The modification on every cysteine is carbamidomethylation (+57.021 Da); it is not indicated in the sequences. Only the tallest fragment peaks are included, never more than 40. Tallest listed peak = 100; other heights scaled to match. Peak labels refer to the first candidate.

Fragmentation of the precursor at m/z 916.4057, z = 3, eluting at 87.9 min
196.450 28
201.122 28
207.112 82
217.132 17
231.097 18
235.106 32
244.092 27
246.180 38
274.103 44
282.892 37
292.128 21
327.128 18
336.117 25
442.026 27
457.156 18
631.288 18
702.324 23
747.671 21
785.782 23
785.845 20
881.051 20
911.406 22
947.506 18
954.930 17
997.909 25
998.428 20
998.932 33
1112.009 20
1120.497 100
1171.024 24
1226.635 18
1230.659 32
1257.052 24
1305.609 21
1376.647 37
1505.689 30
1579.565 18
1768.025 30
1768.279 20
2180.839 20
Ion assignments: y2 at 246.18; y8 at 947.51; y11 at 1305.61; y12 at 1376.65; y13 at 1505.69; y16++ at 911.41; y17++ at 954.93; y18++ at 998.43; y20++ at 1120.50; y21++ at 1171.02; y23++ at 1257.05; b2 at 235.11; b3 at 292.13; a2 at 207.11; NE internal at 244.09; GDT internal at 274.10; YGD internal at 336.12; y18++ iso1 at 998.93
Top candidate: AYGDTPFSSGCVEANEDSKLEEDVK - 99%
PTMs: only the fixed ones; Elemental formula: C115H175N29O47S; Error: +1.3 ppm; Bonds covered: 12 of 24; Protein: glycogenin glucosyltransferase (gyg1a, A0A671VJP0); Location: 311-335; Organism: Sparus aurata; Observed mass: 2746.195 Da

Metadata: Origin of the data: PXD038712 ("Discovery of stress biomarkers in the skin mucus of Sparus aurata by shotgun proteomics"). Material from Sparus aurata was analysed. The sample: material: skin mucus; treatment: hypoxia. Proteolysis: trypsin. Mass spectrometer: Q Exactive.